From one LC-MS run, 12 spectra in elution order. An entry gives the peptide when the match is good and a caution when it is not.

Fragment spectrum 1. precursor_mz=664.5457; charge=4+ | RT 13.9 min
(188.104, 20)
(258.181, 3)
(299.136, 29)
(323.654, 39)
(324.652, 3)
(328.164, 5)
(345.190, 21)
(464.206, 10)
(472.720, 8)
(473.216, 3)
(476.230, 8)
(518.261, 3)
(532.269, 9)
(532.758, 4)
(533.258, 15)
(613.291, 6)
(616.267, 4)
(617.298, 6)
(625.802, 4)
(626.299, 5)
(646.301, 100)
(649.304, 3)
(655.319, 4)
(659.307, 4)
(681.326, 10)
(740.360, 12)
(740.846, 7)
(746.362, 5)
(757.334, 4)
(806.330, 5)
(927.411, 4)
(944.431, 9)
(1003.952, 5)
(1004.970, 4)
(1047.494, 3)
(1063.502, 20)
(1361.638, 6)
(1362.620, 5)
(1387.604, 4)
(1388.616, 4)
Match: not identified
Precursor neutral mass: 2654.154 Da

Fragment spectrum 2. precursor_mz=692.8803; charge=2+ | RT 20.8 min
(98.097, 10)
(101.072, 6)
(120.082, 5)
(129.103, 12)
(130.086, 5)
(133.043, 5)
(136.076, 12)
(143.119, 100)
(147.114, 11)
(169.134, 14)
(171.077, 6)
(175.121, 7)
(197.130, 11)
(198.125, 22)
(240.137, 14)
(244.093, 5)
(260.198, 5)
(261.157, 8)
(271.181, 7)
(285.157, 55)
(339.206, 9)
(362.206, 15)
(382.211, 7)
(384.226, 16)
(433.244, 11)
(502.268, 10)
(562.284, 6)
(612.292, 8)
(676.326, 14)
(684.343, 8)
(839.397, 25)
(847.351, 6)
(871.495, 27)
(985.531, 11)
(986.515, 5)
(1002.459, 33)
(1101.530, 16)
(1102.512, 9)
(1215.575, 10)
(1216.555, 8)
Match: not identified
Precursor neutral mass: 1383.746 Da

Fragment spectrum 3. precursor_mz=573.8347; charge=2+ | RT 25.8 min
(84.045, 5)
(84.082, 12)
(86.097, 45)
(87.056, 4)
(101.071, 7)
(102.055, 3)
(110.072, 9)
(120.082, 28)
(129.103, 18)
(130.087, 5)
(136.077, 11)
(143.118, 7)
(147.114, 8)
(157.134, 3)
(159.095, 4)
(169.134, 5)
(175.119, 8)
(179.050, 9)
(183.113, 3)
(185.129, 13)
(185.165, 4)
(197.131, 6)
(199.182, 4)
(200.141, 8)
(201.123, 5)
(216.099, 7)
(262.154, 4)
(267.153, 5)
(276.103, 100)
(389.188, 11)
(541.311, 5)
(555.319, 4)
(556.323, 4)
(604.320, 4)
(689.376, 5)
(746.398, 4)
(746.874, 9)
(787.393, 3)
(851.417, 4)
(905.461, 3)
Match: SKKGIEESLR, probability 30%
Precursor neutral mass: 1145.655 Da
Fragment assignments: {"84.045": "E-H2O immonium", "84.082": "K-NH3 immonium", "86.097": "L/I immonium", "102.055": "E immonium", "175.119": "y1", "746.398": "y6"}

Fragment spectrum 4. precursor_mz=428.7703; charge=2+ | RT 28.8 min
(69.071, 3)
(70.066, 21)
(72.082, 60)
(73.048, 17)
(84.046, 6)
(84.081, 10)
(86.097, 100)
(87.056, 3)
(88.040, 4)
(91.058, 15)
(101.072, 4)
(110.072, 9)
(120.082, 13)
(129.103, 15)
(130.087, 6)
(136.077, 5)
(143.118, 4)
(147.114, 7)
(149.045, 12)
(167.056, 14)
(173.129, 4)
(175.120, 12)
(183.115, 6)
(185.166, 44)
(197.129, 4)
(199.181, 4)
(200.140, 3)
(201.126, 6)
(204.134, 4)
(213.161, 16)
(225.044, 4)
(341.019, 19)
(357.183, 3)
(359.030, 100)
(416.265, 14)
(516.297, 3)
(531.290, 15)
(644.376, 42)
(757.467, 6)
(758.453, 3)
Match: VLLDQLR, probability 75% / LVLDQLR, probability 5%
Precursor neutral mass: 855.526 Da
Fragment assignments under the best match: {"72.082": "V immonium", "84.046": "Q-NH3 immonium", "86.097": "L/I immonium", "88.040": "D immonium", "101.072": "Q immonium", "175.120": "y1", "185.166": "a2", "213.161": "b2", "416.265": "y3", "531.290": "y4", "644.376": "y5", "757.467": "y6"}

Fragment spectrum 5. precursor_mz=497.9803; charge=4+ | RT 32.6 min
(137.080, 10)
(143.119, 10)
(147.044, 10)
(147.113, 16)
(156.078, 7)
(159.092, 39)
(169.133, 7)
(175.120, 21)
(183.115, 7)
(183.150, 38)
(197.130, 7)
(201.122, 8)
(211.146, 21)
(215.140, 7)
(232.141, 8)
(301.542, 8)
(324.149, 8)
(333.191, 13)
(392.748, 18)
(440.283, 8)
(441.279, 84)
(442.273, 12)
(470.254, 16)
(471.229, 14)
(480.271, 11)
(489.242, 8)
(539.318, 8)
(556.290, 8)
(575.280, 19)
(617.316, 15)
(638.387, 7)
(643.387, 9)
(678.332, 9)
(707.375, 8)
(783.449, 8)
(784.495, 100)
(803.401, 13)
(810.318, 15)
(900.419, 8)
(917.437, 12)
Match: YGDNNHSQGVNWFHWK, probability 90%
Intensity explained: 20%; Bonds covered: 6 of 15; Protein match: Tenascin (TNC, P24821); Protein positions: 2158-2173; Precursor neutral mass: 1987.892 Da
Fragment assignments: {"147.113": "y1", "159.092": "W immonium", "333.191": "y2", "470.254": "y3", "617.316": "y4", "803.401": "y5", "900.419": "y6-NH3", "917.437": "y6"}

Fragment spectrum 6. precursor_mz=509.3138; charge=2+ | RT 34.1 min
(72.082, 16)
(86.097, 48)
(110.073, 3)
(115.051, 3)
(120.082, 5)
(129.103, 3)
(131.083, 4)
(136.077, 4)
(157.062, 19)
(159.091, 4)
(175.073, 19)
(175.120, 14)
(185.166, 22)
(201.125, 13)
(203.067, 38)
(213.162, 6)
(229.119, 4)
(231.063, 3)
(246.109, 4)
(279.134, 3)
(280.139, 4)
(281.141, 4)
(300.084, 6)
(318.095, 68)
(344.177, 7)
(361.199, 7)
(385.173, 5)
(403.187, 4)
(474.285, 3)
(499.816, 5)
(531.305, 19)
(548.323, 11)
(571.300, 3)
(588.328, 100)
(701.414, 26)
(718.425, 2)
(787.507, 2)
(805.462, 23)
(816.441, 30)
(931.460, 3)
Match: no reliable match
Precursor neutral mass: 1016.613 Da
Some peaks fit a peptide that may have been co-isolated: SDDLGGLWR, 2+, precursor 509.76. Ions: y1 175.120, b2 203.067, b3 318.095, y2 361.199, y3 474.285, y4 531.305, y5 588.328, y6 701.414, y7 816.441, y8 931.460

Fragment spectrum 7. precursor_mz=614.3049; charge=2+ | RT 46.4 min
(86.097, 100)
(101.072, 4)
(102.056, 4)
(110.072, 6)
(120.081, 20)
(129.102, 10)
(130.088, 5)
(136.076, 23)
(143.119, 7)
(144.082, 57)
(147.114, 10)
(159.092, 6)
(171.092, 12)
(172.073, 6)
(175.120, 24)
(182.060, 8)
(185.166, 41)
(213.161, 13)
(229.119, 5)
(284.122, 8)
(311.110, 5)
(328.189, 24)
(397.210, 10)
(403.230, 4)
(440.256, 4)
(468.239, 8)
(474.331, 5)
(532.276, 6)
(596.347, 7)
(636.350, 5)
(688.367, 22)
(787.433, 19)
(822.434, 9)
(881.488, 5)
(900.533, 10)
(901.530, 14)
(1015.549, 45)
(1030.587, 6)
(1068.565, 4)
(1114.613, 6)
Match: GGAGYWNSLFR, probability 60%
Precursor neutral mass: 1226.595 Da
Fragment assignments: {"86.097": "L/I immonium", "120.081": "F immonium", "136.076": "Y immonium", "159.092": "W immonium", "175.120": "y1", "636.350": "y5", "822.434": "y6"}

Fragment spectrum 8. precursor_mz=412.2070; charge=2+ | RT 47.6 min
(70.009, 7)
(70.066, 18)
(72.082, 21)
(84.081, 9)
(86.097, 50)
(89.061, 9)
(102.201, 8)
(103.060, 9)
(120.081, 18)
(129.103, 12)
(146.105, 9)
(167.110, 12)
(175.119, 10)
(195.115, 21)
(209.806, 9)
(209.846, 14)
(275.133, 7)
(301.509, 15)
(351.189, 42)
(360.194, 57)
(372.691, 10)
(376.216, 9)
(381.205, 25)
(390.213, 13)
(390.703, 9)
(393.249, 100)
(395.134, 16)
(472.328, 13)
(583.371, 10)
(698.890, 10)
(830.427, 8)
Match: unidentified
Precursor neutral mass: 822.399 Da

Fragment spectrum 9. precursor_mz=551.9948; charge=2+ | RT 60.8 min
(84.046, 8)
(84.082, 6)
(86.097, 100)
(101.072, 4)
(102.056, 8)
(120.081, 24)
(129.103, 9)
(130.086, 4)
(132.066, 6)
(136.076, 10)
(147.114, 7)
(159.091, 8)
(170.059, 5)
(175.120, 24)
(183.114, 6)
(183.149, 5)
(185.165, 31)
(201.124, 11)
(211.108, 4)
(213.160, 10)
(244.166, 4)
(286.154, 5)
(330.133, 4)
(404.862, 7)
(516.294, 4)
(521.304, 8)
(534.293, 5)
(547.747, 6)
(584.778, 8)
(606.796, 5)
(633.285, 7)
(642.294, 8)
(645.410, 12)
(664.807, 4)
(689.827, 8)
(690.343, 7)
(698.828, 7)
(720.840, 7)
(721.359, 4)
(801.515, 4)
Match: unidentified
Precursor neutral mass: 1101.975 Da

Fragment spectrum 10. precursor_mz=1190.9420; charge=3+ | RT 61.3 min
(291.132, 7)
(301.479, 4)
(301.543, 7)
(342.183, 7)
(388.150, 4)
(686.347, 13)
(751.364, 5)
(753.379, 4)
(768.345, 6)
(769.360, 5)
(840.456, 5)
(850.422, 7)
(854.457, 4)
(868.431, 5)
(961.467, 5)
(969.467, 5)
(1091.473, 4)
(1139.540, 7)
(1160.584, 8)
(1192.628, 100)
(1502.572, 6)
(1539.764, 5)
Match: no peptide assigned
Precursor neutral mass: 3569.804 Da

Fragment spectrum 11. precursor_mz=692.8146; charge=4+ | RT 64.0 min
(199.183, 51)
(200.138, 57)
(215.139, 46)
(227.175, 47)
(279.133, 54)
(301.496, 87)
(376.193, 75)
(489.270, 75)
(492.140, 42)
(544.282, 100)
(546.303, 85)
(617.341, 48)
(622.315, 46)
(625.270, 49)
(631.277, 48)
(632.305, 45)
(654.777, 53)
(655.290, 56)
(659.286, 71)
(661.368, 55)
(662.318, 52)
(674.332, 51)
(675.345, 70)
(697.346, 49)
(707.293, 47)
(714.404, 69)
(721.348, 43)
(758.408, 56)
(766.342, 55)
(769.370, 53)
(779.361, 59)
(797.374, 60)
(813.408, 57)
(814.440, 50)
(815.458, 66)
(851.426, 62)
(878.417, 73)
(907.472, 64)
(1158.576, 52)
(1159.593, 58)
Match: not identified
Precursor neutral mass: 2767.229 Da

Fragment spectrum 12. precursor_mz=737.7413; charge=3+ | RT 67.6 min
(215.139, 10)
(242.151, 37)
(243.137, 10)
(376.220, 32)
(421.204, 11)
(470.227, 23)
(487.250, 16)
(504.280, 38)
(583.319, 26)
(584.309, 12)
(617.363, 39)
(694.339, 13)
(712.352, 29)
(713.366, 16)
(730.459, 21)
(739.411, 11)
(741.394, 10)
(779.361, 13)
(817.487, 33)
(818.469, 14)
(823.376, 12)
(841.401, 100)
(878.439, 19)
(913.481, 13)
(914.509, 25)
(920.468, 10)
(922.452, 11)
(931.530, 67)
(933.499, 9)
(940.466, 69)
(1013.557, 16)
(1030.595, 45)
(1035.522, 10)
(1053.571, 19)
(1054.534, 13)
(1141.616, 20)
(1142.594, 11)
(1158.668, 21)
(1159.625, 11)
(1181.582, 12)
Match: PTAAELEEVLQVNSLIQTQK, probability 90%
Intensity explained: 81%; Bonds covered: 13 of 19; Precursor neutral mass: 2210.202 Da
Fragment assignments: {"215.139": "int(EL-CO)", "242.151": "a3", "243.137": "int(EL)", "376.220": "y3", "470.227": "b5", "487.250": "y4-NH3", "504.280": "y4", "583.319": "b6", "617.363": "y5", "694.339": "b7-H2O", "712.352": "b7", "730.459": "y6", "817.487": "y7", "823.376": "b8-H2O", "841.401": "b8", "914.509": "y8-NH3", "922.452": "b9-H2O", "931.530": "y8", "940.466": "b9", "1013.557": "y9-NH3", "1030.595": "y9", "1035.522": "b10-H2O", "1053.571": "b10", "1141.616": "y10-NH3", "1158.668": "y10", "1181.582": "b11"}

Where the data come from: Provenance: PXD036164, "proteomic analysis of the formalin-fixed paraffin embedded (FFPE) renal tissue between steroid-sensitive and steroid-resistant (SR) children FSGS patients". The sample was taken from Homo sapiens. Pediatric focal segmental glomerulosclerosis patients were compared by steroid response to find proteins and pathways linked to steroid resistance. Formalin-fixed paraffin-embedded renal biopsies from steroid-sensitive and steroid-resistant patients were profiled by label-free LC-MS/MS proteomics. Sample conditions: material: kidney biopsy, formalin-fixed paraffin-embedded; clinical group: focal segmental glomerulosclerosis (children). Enzymatic digestion was performed using trypsin. Run on Q Exactive HF, fragmented with HCD.